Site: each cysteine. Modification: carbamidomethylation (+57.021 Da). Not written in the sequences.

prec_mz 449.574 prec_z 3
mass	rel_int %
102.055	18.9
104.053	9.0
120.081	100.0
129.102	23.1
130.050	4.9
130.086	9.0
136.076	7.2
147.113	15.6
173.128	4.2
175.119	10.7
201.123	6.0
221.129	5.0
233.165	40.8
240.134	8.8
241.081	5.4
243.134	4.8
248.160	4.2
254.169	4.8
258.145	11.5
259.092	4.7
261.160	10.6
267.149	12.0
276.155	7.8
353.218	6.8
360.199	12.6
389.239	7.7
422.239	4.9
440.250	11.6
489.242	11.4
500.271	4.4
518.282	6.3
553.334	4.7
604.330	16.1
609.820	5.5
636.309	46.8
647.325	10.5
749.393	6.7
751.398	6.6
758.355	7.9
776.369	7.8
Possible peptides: {"EKLSIEEELEK": "99%"}
PTMs: none; Elemental formula: C58H99N13O23; Monoisotopic mass: 1345.6977 Da; Intensity explained: 32%; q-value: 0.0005; Protein: BTB/POZ domain-containing protein KCTD16 (KCTD16, Q68DU8); Location: 387-397; Species: Homo sapiens; Neutral mass: 1345.700 Da; Stretches of unproven order: E1-K2, L3-I5
Fragment assignments: y1-H2O at 129.102 | a1 at 102.055 | y1 at 147.113 | b4-H2O at 440.250 | b2 at 258.145 | y5 at 647.325 | y1-NH3 at 130.086 | b2-H2O at 240.134 | y6-H2O at 758.355 | y2 at 276.155 | y6 at 776.369 | y3 at 389.239 | b3-H2O at 353.218 | y4 at 518.282 | b5-H2O at 553.334 | y4-H2O at 500.271

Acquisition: Organism(s): Homo sapiens. The sample: material: brain tissue; clinical group: idiopathic Parkinson's disease. The proteins were cleaved with trypsin. The measurements used Q Exactive HF as the mass spectrometer and HCD for fragmentation.